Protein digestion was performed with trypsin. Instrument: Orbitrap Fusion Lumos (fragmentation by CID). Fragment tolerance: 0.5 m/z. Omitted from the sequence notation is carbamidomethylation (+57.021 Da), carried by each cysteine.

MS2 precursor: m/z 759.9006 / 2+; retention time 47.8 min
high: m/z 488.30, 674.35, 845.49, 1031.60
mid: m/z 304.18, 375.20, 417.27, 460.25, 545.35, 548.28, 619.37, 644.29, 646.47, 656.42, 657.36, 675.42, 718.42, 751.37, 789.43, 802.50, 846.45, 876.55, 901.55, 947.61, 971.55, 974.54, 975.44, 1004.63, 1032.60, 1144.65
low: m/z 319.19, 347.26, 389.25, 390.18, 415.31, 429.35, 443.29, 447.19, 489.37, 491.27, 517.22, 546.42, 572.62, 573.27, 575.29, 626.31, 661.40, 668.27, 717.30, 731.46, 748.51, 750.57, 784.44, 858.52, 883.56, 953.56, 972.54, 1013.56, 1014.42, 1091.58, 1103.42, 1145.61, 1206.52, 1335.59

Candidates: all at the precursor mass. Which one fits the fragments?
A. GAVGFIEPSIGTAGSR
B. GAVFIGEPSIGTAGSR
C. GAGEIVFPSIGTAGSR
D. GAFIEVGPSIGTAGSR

The answer is B.

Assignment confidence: confident
Ions assigned:
845.49  y9
1031.60  y11
674.35  b7
488.30  b5
846.45  y9 iso1
1032.60  y11 iso1
548.28  y6
646.47  y13^2 or a7
656.42  b7-H2O
375.20  b4
460.25  a5
1144.65  y12
675.42  b7 iso1
974.54  y10
545.35  b6
971.55  b10
975.44  y10 iso1
644.29  y7-NH3
489.37  b5 iso1
972.54  b10 iso1
1145.61  y12 iso1
347.26  a4
661.40  y7
319.19  y3
953.56  b10-H2O
491.27  y5
858.52  b9
748.51  y8
1014.42  y11-NH3
1013.56  y11-H2O